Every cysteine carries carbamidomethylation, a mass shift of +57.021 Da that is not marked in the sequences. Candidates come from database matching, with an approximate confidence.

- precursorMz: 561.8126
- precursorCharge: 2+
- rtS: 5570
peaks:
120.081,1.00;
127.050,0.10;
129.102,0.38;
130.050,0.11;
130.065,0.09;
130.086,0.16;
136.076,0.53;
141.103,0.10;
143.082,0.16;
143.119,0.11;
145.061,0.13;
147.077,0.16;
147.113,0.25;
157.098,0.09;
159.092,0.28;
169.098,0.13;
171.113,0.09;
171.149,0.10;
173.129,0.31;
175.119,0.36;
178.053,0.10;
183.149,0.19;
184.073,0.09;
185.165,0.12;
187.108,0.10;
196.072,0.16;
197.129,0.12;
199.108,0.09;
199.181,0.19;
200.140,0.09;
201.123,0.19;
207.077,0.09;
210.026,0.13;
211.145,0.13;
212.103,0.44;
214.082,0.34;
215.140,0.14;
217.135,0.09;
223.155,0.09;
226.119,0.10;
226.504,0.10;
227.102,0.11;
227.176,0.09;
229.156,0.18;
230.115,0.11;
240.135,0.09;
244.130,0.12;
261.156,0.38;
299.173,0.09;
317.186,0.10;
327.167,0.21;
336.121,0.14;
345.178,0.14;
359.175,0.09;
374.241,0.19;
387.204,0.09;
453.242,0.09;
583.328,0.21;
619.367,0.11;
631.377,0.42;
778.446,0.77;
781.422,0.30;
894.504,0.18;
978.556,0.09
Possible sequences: {"[Carbamyl]-TSIFGSLIGGK": "toss-up", "[Carbamyl]-TSIFGSLLGGK": "long shot"}
Leucine and isoleucine cannot be told apart here.
Identified fragments for the first candidate: y_1 (147.113) | y_3 (261.156) | y_4 (374.241) | y_7 (631.377) | y_8 (778.446) | y_10 (978.556) | b_1 (145.061) | b_3 (345.178) | y_1-H2O (129.102) | y_1-NH3 (130.086) | y_2-NH3 (187.108) | y_3-NH3 (244.130) | b_2-H2O (214.082) | b_3-H2O (327.167) | a_3 (317.186) | immonium F (120.081)

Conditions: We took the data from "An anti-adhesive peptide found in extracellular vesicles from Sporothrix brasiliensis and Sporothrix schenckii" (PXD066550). This sample is of Sporothrix sp. origin. Digest: trypsin. Fragmentation by HCD; spectra measured on Orbitrap Exploris 480.